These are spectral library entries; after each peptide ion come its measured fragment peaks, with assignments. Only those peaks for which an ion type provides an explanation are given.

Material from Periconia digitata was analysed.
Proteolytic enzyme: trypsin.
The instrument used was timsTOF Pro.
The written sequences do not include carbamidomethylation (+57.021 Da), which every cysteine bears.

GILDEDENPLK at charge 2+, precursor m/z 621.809
[1079.4740,14] b10-NH3
[1072.5081,833] y9
[1054.4980,15] y9-H2O
[966.4040,12] b9-NH3
[959.4270,999] y8
[941.4180,29] y8-H2O
[886.3720,36] b8
[844.4000,403] y7
[826.3930,34] y7-H2O
[772.3360,12] b7
[715.3550,180] y6
[600.3300,69] y5
[527.7530,24] y9-H2O²⁺
[471.2930,45] y4
[399.2150,13] b4
[357.2450,56] y3
[284.1930,17] b3
P(correct): 0.99

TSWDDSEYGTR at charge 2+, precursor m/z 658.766
[1215.4880,77] y10
[1128.4490,999] y9
[1111.4220,362] y9-NH3
[942.3730,872] y8
[924.3610,31] y8-H2O
[827.3490,342] y7
[803.2860,26] b7-H2O
[712.3180,234] y6
[649.7600,196] precursor-H2O²⁺
[625.2860,59] y5
[608.2520,130] y10²⁺
[504.1710,34] int. SWDD
[490.1950,46] b4
[447.1330,20] int. DDSE
[417.1390,31] int. WDD
[357.1540,37] b3-H2O
[333.1860,42] y3
P(correct): 0.99

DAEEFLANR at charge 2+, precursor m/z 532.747
[949.4630,12] y8
[932.4440,12] y8-NH3
[878.4350,589] y7
[860.4200,210] y7-H2O
[776.3390,13] b7
[749.3890,977] y6
[731.3790,153] y6-H2O
[705.3040,50] b6
[677.3040,15] a6
[620.3470,999] y5
[603.3220,42] y5-NH3
[592.2190,54] b5
[574.2140,34] b5-H2O
[519.2370,13] int. EEFL
[473.2770,439] y4
[456.2580,27] y4-NH3
[445.1530,109] b4
[427.1400,20] b4-H2O
[417.1590,29] a4
[406.1570,22] int. EEF
[388.1450,37] int. EEF-H2O
[360.1930,220] y3
[343.1680,28] y3-NH3
[330.1290,12] int. AEE
[316.1100,86] b3
[289.1560,43] y2
[272.1310,11] y2-NH3
[259.0900,26] int. EE
P(correct): 0.99